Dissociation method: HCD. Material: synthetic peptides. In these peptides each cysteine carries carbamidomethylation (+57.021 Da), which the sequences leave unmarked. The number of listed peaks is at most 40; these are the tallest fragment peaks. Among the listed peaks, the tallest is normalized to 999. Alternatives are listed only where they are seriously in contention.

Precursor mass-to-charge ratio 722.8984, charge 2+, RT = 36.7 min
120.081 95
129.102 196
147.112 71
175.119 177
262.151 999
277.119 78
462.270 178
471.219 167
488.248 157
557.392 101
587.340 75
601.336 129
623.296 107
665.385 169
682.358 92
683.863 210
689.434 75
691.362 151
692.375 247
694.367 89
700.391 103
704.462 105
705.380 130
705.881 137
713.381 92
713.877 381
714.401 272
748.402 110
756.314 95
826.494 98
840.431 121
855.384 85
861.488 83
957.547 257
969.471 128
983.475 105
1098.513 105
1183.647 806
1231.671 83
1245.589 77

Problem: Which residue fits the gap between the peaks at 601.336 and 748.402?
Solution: With a residue mass of 147.068, phenylalanine (F) matches the gap of 147.066.

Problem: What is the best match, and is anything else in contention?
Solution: GREQIIFIPESR (confidence 99%)

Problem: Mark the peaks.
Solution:
120.081  Imm-F
175.119  y1
262.151  y2
471.219  y4-NH3
488.248  y4
601.336  y5
748.402  y6
861.488  y7
957.547  b8
1183.647  b10
1231.671  y10

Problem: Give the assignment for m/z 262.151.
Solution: m/z 262.151 is assigned as y2, that is, the last 2 residues (SR), charge 1+.

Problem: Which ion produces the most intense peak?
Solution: m/z 262.151 is assigned as y2, that is, the last 2 residues (SR), charge 1+.